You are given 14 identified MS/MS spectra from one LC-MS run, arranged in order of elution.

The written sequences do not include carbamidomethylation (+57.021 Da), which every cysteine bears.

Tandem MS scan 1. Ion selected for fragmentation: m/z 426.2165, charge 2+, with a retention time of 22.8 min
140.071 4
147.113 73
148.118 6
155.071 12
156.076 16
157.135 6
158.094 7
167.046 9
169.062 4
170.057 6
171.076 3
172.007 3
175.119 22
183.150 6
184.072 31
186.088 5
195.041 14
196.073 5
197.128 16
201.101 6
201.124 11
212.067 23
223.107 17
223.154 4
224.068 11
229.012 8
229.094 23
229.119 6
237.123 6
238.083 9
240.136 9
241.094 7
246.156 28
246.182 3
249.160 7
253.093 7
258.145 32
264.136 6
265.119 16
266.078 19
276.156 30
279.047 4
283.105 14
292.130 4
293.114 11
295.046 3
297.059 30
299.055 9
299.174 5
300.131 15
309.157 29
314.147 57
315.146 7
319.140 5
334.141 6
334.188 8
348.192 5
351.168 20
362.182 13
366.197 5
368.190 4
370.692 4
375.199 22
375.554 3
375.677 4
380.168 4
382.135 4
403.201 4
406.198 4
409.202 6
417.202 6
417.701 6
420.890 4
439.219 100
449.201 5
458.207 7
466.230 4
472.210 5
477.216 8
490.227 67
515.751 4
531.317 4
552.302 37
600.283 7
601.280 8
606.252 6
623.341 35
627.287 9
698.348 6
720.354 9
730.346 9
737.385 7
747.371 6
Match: NNAIYEK
Confidence in the match: 0.99
Modified residues: none | Protein: Transforming growth factor beta-1 proprotein (Tgfb1, P04202) | Location: 117-123
Peak assignments:
147.113 → y1
148.118 → y1 isotope
201.101 → a2
212.067 → b2-NH3
229.094 → b2
258.145 → y2-H2O
276.156 → y2
283.105 → b3-NH3
299.174 → NAI internal
300.131 → b3
348.192 → AIY internal
406.198 → IYE internal
417.701 → parent-NH3 2+
439.219 → y3
552.302 → y4
623.341 → y5
720.354 → y6-NH3
737.385 → y6

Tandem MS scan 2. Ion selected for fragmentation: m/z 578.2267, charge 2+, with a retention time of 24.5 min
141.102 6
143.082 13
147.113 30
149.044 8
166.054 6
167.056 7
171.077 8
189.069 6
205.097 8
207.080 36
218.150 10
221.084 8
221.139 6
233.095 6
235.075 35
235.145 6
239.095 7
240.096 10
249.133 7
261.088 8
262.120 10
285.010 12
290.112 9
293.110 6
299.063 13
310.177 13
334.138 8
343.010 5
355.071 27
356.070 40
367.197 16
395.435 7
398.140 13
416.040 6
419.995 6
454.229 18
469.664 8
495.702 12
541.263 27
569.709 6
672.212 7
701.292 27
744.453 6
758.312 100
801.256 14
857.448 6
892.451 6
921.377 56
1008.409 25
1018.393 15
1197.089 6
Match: M[Oxidation]SYGCSSGYK
Confidence in the match: 0.99
Modified residues: oxidation on M1 | Protein: Coagulation factor XIII B chain (F13b, Q07968) | Location: 115-124
Peak assignments:
147.113 → y1
171.077 → b2-CH4SO
207.080 → a2
235.075 → b2
310.177 → y2
334.138 → b3-CH4SO
367.197 → y3
398.140 → b3
454.229 → y4
495.702 → y9-H2O 2+
541.263 → y5
569.709 → parent-NH3 2+
701.292 → y6
758.312 → y7
921.377 → y8
1008.409 → y9

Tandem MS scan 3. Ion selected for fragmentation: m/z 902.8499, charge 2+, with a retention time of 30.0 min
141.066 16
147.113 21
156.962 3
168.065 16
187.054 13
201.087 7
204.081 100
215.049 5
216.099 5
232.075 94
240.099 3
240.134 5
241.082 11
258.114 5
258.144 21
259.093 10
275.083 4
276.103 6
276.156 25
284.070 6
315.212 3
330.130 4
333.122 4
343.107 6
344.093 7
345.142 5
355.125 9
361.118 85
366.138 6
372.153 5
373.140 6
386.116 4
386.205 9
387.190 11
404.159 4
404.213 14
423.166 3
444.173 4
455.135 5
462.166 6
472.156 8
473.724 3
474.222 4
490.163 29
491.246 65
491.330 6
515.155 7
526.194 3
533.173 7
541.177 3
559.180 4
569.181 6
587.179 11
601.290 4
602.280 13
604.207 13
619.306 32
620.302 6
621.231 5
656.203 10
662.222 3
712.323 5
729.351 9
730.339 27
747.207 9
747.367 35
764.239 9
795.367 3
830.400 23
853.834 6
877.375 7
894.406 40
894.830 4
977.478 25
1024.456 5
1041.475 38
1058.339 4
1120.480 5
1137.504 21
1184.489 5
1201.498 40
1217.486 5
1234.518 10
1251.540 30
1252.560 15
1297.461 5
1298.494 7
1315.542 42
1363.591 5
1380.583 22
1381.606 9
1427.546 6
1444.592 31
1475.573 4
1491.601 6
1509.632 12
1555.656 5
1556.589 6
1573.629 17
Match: CAEENCFM[Oxidation]QQSQEK
Confidence in the match: 0.99
Modified residues: oxidation on M8 | Protein: Complement C3 (C3, P01027) | Location: 1513-1526
Peak assignments:
147.113 → y1
201.087 → AE internal
204.081 → a2
216.099 → QS internal
232.075 → b2
241.082 → EE-H2O internal
258.144 → y2-H2O
259.093 → EE internal
275.083 → NC internal
276.103 → M[Oxidation]Q internal
276.156 → y2
330.130 → AEE internal
333.122 → a3
343.107 → b3-H2O
345.142 → SQE internal
361.118 → b3
386.205 → y3-H2O
387.190 → y3-NH3
404.159 → M[Oxidation]QQ internal
404.213 → y3
444.173 → AEEN internal
462.166 → a4
472.156 → b4-H2O
474.222 → y4-NH3
490.163 → b4
491.246 → y4
587.179 → b5-NH3
601.290 → y5-H2O
602.280 → y5-NH3
604.207 → b5
619.306 → y5
729.351 → y6-H2O
730.339 → y6-NH3
747.207 → b6-NH3
747.367 → y6
764.239 → b6
830.400 → y7-CH4SO
877.375 → y7-NH3
894.406 → y7
1024.456 → y8-NH3
1041.475 → y8
1058.339 → b8
1137.504 → y9-CH4SO
1184.489 → y9-NH3
1201.498 → y9
1251.540 → y10-CH4SO
1315.542 → y10
1380.583 → y11-CH4SO
1427.546 → y11-NH3
1444.592 → y11
1509.632 → y12-CH4SO
1556.589 → y12-NH3
1573.629 → y12

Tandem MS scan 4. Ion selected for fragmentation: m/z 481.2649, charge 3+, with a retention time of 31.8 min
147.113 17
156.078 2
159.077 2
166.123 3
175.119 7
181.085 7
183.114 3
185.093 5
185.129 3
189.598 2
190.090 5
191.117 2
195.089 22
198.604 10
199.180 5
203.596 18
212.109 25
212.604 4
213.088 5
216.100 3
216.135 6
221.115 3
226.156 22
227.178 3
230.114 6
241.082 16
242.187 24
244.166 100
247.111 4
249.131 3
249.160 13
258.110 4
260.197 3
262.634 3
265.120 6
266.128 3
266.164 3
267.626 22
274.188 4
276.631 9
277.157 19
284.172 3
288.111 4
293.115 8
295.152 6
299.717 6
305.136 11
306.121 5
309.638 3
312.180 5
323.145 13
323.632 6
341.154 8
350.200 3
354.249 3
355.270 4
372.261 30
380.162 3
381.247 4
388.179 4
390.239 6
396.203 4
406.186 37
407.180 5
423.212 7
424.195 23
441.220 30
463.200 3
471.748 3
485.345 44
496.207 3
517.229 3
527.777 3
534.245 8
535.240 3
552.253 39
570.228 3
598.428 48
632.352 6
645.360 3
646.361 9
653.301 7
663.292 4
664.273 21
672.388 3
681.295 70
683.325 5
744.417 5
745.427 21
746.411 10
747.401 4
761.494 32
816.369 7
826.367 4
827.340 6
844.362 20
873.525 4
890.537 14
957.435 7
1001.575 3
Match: HGQTQEYLLKPK
Confidence in the match: 0.99
Modified residues: none | Protein: Latent-transforming growth factor beta-binding protein 1 (Ltbp1, Q8CG19) | Location: 293-304
Peak assignments:
147.113 → y1
195.089 → b2
203.596 → b4-H2O 2+
212.604 → b4 2+
226.156 → y2-H2O
230.114 → QT internal
242.187 → LK internal
244.166 → y2
249.160 → YL-CO internal
258.110 → QE internal
265.120 → EY-CO internal
267.626 → b5-H2O 2+
276.631 → b5 2+
277.157 → YL internal
293.115 → EY internal
295.152 → a3
299.717 → y5 2+
305.136 → b3-H2O
306.121 → b3-NH3
323.145 → b3
341.154 → b6 2+
354.249 → y3-H2O
355.270 → LLK internal
372.261 → y3
381.247 → y6 2+
390.239 → YLL internal
406.186 → b4-H2O
424.195 → b4
485.345 → y4
534.245 → b5-H2O
552.253 → b5
598.428 → y5
653.301 → a6
663.292 → b6-H2O
664.273 → b6-NH3
681.295 → b6
761.494 → y6
816.369 → a7
827.340 → b7-NH3
844.362 → b7
890.537 → y7
957.435 → b8
1001.575 → y8-NH3

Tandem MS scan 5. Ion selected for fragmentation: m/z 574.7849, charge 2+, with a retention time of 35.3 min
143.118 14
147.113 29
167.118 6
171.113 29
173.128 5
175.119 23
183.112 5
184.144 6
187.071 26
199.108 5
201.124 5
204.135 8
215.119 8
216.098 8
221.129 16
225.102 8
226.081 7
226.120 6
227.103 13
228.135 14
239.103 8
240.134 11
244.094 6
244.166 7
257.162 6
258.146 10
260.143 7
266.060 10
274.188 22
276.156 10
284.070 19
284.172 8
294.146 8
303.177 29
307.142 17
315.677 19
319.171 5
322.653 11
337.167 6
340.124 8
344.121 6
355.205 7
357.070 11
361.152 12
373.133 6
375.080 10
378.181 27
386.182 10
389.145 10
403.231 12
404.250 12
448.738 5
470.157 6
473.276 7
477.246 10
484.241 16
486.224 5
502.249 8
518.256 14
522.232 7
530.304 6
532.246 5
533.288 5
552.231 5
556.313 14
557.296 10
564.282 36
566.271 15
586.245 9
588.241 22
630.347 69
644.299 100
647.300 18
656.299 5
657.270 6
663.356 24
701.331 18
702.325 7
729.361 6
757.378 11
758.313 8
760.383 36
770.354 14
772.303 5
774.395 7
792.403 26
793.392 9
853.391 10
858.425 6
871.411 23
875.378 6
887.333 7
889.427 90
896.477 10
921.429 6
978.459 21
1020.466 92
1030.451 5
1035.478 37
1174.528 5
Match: KMELEDEVR
Confidence in the match: 0.99
Modified residues: none | Protein: Apolipoprotein B-100 (Apob, E9Q414) | Location: 533-541
Peak assignments:
175.119 → y1
257.162 → y2-NH3
260.143 → b2
274.188 → y2
403.231 → y3
518.256 → y4
566.271 → parent-NH3 2+
647.300 → y5
760.383 → y6
871.411 → y7-H2O
875.378 → b7
889.427 → y7
1020.466 → y8

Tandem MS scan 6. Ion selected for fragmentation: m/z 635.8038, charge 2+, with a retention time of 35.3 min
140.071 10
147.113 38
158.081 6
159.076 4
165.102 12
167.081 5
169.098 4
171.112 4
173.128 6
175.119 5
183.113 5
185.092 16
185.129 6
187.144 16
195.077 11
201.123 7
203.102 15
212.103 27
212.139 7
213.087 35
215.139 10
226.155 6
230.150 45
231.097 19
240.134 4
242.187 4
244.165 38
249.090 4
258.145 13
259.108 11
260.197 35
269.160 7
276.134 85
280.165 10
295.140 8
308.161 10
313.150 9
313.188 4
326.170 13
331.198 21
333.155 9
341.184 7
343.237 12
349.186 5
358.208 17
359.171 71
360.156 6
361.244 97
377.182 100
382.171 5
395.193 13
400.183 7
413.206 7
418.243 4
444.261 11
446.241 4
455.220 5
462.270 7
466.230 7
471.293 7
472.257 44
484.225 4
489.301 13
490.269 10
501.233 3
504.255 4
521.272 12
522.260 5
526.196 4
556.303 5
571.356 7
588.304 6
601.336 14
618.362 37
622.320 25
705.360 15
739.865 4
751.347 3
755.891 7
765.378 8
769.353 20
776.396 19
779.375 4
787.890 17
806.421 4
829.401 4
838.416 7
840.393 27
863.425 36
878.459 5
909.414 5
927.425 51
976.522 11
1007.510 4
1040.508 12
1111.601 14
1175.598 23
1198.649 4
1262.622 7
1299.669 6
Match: ETLSAM[Oxidation]TYNPK
Confidence in the match: 0.99
Modified residues: oxidation on M6 | Protein: Multimerin-1 (Mmrn1, B2RPV6) | Location: 733-743
Peak assignments:
147.113 → y1
203.102 → a2
213.087 → b2-H2O
226.155 → y2-H2O
231.097 → b2
244.165 → y2
326.170 → b3-H2O
341.184 → y3-NH3
358.208 → y3
413.206 → b4-H2O
521.272 → y4
526.196 → M[Oxidation]TYN internal
622.320 → y5
705.360 → y6-CH4SO
751.347 → y6-H2O
769.353 → y6
776.396 → y7-CH4SO
840.393 → y7
863.425 → y8-CH4SO
909.414 → y8-H2O
927.425 → y8
1040.508 → y9
Probably mixed in: TKTPNTSPAELKDM[Oxidation]VEK/3 at m/z 635.66, with b2 230.150, b3 331.198, y4 522.260, y6 765.378, y7 878.459, y8 1007.510, y10 1175.598, y11 1262.622

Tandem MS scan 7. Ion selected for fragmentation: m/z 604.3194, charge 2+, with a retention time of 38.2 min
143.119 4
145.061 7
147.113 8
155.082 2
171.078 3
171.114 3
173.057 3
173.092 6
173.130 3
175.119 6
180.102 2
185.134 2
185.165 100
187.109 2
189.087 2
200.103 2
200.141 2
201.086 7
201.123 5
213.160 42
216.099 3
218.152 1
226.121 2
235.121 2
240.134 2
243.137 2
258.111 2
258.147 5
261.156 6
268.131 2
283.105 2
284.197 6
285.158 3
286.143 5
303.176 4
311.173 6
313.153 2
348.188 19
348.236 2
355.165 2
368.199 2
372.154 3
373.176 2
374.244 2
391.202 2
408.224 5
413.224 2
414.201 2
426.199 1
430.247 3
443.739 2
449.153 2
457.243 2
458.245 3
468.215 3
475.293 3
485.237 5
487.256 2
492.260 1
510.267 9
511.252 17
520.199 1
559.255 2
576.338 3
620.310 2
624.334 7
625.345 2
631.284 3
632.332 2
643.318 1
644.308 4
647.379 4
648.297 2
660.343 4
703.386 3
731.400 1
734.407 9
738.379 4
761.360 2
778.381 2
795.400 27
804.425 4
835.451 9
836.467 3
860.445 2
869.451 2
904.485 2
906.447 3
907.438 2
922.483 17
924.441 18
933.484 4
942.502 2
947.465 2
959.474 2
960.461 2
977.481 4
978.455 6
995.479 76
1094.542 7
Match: LVAEGNLYSNK
Confidence in the match: 0.99
Modified residues: none | Protein: Spectrin beta chain, erythrocytic (Sptb, P15508) | Location: 1226-1236
Peak assignments:
143.119 → VA-CO internal
147.113 → y1
171.114 → VA internal
173.092 → AE-CO internal
185.165 → a2
201.086 → AE internal
213.160 → b2
261.156 → y2
284.197 → b3
348.188 → y3
372.154 → AEGN internal
414.201 → EGNL internal
511.252 → y4
624.334 → y5
738.379 → y6
778.381 → y7-NH3
795.400 → y7
860.445 → b8
924.441 → y8
978.455 → y9-NH3
995.479 → y9
1094.542 → y10
Probably mixed in: DGLSTSATTNLK/2 at m/z 604.31, with b2 173.057, y5 576.338, y7 734.407, y8 835.451, y9 922.483

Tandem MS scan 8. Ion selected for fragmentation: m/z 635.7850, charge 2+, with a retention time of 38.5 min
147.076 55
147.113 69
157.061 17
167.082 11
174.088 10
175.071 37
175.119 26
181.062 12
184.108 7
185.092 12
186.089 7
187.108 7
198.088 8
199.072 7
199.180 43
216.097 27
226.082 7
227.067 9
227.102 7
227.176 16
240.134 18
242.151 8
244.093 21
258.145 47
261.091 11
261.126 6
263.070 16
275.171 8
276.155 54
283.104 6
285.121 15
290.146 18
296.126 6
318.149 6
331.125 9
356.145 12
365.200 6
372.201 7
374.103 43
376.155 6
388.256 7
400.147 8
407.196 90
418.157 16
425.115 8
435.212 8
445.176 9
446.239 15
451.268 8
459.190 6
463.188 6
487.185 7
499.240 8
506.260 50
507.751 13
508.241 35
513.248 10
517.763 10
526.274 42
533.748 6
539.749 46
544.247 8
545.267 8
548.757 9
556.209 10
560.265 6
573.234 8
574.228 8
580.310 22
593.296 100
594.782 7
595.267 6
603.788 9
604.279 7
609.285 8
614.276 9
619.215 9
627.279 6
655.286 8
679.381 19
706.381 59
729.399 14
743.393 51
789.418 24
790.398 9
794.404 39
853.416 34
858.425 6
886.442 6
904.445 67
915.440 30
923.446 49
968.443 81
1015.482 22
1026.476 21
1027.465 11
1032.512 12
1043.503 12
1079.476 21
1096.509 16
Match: SSQDM[Oxidation]LSVMEK
Confidence in the match: 0.99
Modified residues: oxidation on M5 | Protein: Plasma protease C1 inhibitor (Serping1, P97290) | Location: 409-419
Peak assignments:
147.076 → a2
147.113 → y1
157.061 → b2-H2O
175.071 → b2
187.108 → SV internal
198.088 → SQ-H2O internal
216.097 → SQ internal
244.093 → QD internal
258.145 → y2-H2O
261.091 → ME internal
261.126 → M[Oxidation]L internal
263.070 → DM[Oxidation] internal
276.155 → y2
285.121 → b3-H2O
318.149 → SVM internal
331.125 → SQD internal
376.155 → DM[Oxidation]L internal
400.147 → b4-H2O
407.196 → y3
418.157 → b4
463.188 → DM[Oxidation]LS internal
506.260 → y4
539.749 → y9-H2O 2+
548.757 → y9 2+
593.296 → y5
603.788 → parent-CH4SO 2+
614.276 → b6-CH4SO
627.279 → parent-NH3 2+
706.381 → y6
789.418 → y7-CH4SO
853.416 → y7
904.445 → y8-CH4SO
968.443 → y8
1079.476 → y9-NH3
1096.509 → y9

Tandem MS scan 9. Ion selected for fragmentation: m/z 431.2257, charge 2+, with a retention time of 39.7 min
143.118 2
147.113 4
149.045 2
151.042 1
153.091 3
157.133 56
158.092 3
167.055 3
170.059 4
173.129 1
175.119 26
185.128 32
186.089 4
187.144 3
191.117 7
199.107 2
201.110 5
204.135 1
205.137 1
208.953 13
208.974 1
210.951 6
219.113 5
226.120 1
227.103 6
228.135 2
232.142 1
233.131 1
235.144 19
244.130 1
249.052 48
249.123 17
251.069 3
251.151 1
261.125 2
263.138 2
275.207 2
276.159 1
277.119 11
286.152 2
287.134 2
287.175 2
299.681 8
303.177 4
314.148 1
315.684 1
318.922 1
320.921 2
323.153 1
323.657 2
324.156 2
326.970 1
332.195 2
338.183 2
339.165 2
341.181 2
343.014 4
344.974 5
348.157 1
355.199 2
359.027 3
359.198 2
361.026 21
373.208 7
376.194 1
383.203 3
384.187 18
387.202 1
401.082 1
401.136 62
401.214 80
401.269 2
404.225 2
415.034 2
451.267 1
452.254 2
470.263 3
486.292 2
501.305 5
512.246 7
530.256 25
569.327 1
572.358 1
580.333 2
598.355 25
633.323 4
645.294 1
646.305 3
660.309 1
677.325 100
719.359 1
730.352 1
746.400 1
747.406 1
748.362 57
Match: LAFEPER
Confidence in the match: 0.99
Modified residues: none | Protein: Zinc-alpha-2-glycoprotein (Azgp1, Q64726) | Location: 241-247
Peak assignments:
157.133 → a2
158.092 → y1-NH3
175.119 → y1
185.128 → b2
191.117 → AF-CO internal
199.107 → EP-CO internal
219.113 → AF internal
227.103 → EP internal
249.123 → FE-CO internal
277.119 → FE internal
286.152 → y2-H2O
287.134 → y2-NH3
332.195 → b3
339.165 → y5 2+
348.157 → AFE internal
383.203 → y3-H2O
384.187 → y3-NH3
401.214 → y3
512.246 → y4-H2O
530.256 → y4
677.325 → y5
730.352 → y6-H2O
748.362 → y6

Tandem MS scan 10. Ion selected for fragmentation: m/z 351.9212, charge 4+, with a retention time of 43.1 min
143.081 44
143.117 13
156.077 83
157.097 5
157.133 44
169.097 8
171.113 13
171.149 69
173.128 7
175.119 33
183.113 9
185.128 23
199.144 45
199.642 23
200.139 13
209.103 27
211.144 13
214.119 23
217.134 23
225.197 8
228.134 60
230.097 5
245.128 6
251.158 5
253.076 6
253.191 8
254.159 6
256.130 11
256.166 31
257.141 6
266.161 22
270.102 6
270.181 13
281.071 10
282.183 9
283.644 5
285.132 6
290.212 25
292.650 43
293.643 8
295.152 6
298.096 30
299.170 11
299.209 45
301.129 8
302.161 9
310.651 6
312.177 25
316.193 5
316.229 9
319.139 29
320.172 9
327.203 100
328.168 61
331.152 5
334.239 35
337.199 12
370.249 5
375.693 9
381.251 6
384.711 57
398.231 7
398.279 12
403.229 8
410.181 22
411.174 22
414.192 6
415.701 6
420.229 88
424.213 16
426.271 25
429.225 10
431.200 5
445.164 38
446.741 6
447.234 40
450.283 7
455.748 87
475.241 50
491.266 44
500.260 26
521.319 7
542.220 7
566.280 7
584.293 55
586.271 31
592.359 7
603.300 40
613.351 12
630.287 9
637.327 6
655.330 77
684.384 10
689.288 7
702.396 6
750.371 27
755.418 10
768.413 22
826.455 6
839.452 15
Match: LCHFPFQYHR
Confidence in the match: 0.90
Modified residues: only the fixed ones | Protein: Coagulation factor XII (F12, Q80YC5) | Location: 46-55
Peak assignments:
175.119 → y1
283.644 → y8 4+
293.643 → y4-NH3 2+
295.152 → y2-NH3
312.177 → y2
375.693 → y5 2+
411.174 → b3
415.701 → y6-NH3 2+
424.213 → y6 2+
431.200 → y9 3+
475.241 → y3
566.280 → y8 2+
586.271 → y4-NH3
603.300 → y4
750.371 → y5
Probably mixed in: VVAGVAAALAHKYH/4 at m/z 352.45, with y1 156.077, b2 199.144, b3 270.181, y2 319.139, b4 327.203, b5 426.271, y3 447.234, y4 584.293, y5 655.330, y6 768.413, y7 839.452

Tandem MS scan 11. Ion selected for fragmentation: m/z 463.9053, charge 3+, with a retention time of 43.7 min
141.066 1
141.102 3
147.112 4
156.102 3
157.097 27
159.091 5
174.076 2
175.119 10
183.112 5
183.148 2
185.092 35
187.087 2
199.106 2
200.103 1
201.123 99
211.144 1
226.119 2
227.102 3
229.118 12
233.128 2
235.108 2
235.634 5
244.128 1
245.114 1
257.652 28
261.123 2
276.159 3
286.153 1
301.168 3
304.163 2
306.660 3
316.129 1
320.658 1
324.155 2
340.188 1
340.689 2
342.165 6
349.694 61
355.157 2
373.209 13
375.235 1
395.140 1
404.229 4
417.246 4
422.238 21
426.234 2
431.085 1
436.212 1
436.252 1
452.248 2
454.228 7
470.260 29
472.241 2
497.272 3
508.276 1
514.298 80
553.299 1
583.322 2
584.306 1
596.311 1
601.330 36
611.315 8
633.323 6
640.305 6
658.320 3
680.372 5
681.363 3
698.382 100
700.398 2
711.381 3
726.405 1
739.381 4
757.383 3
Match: EDKVWVYPPEK
Confidence in the match: 0.90
Modified residues: none
Peak assignments:
147.112 → y1
159.091 → immonium W
187.087 → b3 2+
235.634 → y4 2+
276.159 → y2
320.658 → b5-H2O 2+
355.157 → b3-H2O
373.209 → y3
452.248 → y4-H2O
454.228 → b4-H2O
470.260 → y4
472.241 → b4
633.323 → y5
640.305 → b5-H2O
658.320 → b5
739.381 → b6-H2O
757.383 → b6
Probably mixed in: DLPSPIER/2 at m/z 463.75, with y1 175.119, b2 229.118, y2 304.163, y3 417.246, y4 514.298, y5 601.330, y6 698.382

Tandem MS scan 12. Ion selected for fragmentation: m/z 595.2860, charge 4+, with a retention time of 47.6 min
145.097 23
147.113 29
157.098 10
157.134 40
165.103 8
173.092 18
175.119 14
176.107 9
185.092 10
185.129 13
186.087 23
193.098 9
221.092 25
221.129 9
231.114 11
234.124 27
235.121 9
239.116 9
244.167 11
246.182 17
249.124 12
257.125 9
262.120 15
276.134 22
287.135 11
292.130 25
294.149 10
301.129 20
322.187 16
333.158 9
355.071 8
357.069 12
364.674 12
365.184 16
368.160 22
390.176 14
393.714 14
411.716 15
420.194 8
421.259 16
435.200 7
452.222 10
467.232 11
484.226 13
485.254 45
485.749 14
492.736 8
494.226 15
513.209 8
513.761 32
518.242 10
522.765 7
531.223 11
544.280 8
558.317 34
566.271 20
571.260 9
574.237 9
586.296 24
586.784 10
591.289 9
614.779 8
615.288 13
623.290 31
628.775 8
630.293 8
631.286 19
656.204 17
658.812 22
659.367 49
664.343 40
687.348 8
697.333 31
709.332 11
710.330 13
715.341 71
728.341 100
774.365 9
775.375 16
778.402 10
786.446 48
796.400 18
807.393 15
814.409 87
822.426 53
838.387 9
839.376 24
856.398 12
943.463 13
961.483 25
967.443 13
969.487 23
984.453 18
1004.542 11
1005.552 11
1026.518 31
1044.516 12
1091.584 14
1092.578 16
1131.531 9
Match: ALYHTEVFTANFQQPHEAM[Oxidation]K
Confidence in the match: 0.99
Modified residues: oxidation on M19 | Protein: Serine protease inhibitor A3B (Serpina3b, Q8BYY9) | Location: 157-176
Peak assignments:
145.097 → TA-CO internal
147.113 → y1
157.134 → a2
173.092 → TA internal
185.129 → b2
186.087 → AN internal
221.129 → FT-CO internal
231.114 → FT-H2O internal
234.124 → b4-H2O 2+
235.121 → PH internal
239.116 → HT internal
249.124 → FT internal
257.125 → QQ internal
262.120 → NF internal
276.134 → FQ internal
287.135 → TAN internal
294.149 → y2
301.129 → YH internal
333.158 → ANF internal
364.674 → y6 2+
365.184 → y3
390.176 → NFQ internal
420.194 → y7-NH3 2+
435.200 → PHEA internal
467.232 → b4-H2O
484.226 → y8-NH3 2+
485.254 → b4
492.736 → y8 2+
494.226 → y4
522.765 → b9-H2O 2+
566.271 → y9 2+
586.296 → b5
591.289 → y10-CH4SO 2+
614.779 → y10-NH3 2+
623.290 → y10 2+
631.286 → y5
658.812 → y11 2+
664.343 → y6-CH4SO
687.348 → a6
697.333 → b6-H2O
709.332 → y12 2+
710.330 → y6-H2O
715.341 → b6
728.341 → y6
774.365 → y13-NH3 2+
796.400 → b7-H2O
814.409 → b7
838.387 → y7-H2O
839.376 → y7-NH3
856.398 → y7
943.463 → b8-H2O
961.483 → b8
967.443 → y8-NH3
984.453 → y8
1044.516 → b9-H2O
1131.531 → y9
Probably mixed in: YGFYTHVFR/2 at m/z 595.29, with y1 175.119, b2 221.092, y2 322.187, b3 368.160, y3 421.259, b4 531.223, y4 558.317, y5 659.367, y6 822.426, y8 1026.518

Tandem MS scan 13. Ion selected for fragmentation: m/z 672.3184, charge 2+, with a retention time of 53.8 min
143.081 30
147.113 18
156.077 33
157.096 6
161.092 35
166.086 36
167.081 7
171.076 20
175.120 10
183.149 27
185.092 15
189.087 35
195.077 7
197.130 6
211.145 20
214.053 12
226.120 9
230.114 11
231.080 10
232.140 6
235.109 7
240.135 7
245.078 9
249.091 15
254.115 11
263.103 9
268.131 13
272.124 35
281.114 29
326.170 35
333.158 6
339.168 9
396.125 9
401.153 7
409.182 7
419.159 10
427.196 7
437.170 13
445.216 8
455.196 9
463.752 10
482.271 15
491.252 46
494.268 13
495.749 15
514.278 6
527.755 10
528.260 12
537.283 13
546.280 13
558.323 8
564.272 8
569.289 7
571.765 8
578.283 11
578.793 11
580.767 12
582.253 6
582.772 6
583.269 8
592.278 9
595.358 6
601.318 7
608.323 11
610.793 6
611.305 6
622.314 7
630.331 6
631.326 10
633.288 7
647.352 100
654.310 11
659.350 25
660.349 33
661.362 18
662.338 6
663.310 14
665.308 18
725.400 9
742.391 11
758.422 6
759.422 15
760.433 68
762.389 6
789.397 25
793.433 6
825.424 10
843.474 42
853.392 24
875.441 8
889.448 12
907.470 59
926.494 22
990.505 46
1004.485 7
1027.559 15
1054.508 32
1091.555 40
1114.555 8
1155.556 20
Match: STTM[Oxidation]M[Oxidation]IRPLDF
Confidence in the match: 0.99
Modified residues: oxidation on M4 and oxidation on M5
Peak assignments:
161.092 → a2
166.086 → y1
171.076 → b2-H2O
189.087 → b2
263.103 → y2-H2O
272.124 → b3-H2O
281.114 → y2
326.170 → PLD internal
396.125 → TM[Oxidation]M[Oxidation] internal
419.159 → b4-H2O
427.196 → b7 2+
437.170 → b4
482.271 → RPLD internal
491.252 → y4
514.278 → M[Oxidation]IRP internal
527.755 → y8 2+
528.260 → y8 2+ isotope
546.280 → y9-CH4SO 2+
578.283 → y9 2+
630.331 → y5-NH3
633.288 → b6-CH4SO
647.352 → y5
663.310 → parent-H2O 2+
760.433 → y6
789.397 → b7-CH4SO
843.474 → y7-CH4SO
853.392 → b7
907.470 → y7
990.505 → y8-CH4SO
1054.508 → y8
1091.555 → y9-CH4SO
1114.555 → b10-CH4SO
1155.556 → y9

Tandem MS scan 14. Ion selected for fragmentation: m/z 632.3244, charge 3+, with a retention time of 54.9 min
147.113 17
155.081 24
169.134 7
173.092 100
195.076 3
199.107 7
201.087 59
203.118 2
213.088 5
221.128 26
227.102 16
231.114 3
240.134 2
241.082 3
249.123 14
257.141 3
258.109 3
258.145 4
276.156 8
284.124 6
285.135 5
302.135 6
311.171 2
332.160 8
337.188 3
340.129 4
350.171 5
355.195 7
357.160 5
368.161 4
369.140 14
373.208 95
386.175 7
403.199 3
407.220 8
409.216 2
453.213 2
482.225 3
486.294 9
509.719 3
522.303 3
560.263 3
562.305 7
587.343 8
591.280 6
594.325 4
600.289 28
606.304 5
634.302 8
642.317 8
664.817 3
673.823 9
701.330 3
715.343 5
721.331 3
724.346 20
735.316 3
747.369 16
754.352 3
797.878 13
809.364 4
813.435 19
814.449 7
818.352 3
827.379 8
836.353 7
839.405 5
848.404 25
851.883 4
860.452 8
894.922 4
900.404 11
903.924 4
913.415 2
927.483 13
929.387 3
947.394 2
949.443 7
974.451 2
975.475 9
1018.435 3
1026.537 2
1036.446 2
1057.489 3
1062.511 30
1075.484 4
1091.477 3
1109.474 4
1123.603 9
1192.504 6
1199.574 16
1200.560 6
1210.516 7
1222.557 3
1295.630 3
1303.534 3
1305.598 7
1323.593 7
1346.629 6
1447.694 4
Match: QEQLICPVNPGHLSFR
Confidence in the match: 0.90
Modified residues: only the fixed ones | Protein: Carboxypeptidase N subunit 2 (Cpn2, Q9DBB9) | Location: 440-455
Peak assignments:
241.082 → b2-NH3
258.109 → b2
368.161 → b3-H2O
369.140 → b3-NH3
407.220 → y7 2+
409.216 → y3
482.225 → b4-NH3
522.303 → y4
562.305 → y10 2+
594.325 → b5-H2O
642.317 → y11 2+
754.352 → b6-H2O
813.435 → y7
927.483 → y8
1026.537 → y9
1123.603 → y10

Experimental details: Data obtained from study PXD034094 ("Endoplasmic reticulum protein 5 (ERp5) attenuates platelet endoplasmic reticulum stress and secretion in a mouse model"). This one is from Mus musculus. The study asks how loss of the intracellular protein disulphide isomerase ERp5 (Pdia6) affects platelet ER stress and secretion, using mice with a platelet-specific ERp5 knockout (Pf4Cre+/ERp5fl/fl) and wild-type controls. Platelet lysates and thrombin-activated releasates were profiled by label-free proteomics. Sample conditions: genotype: wild type; material: platelet releasate; treatment: thrombin 0.5 U/ml; time: 5 min; sex: male. Proteins were subjected to digestion with trypsin. Instrument and fragmentation method: Q Exactive HF, HCD.